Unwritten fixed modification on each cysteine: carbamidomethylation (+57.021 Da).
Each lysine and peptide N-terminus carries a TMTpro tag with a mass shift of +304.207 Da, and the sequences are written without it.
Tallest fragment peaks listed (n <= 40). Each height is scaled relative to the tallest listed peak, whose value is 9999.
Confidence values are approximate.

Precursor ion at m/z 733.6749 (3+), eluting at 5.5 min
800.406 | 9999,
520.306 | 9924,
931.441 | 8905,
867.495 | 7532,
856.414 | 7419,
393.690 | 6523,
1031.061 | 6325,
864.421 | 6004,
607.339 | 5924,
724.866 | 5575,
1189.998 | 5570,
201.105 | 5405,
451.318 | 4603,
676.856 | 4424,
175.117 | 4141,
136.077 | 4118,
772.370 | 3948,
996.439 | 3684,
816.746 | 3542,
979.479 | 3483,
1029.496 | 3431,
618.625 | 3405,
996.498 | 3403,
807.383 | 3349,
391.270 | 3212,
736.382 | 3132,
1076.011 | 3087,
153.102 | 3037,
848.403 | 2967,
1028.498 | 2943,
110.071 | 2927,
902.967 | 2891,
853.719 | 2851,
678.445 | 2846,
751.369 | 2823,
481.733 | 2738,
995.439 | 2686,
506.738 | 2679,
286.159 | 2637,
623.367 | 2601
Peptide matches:
1. NTSEQDQPMGGWEM(ox)IR	favoured
2. NTSEQDQPM(ox)GGWEMIR	outside chance
Protein: Lamin-B1 (LMNB1, P20700) | Residues: 458-473 | Neutral mass: 2198.003 Da
What each peak is (best match):
y1	175.117
y6	807.383
y8	995.439
b2	520.306
b3	607.339
b4	736.382
b5	864.421
b6	979.479
y7-CH4SO	800.406
y8-CH4SO	931.441
y9-CH4SO	1028.498
a1	391.270
y9-CH4SO isotope	1029.496

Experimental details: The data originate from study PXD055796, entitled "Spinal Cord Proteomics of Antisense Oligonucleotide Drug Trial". Source organism: Homo sapiens. The proteins underwent trypsin digestion. Fragmentation by HCD; spectra measured on Orbitrap Astral.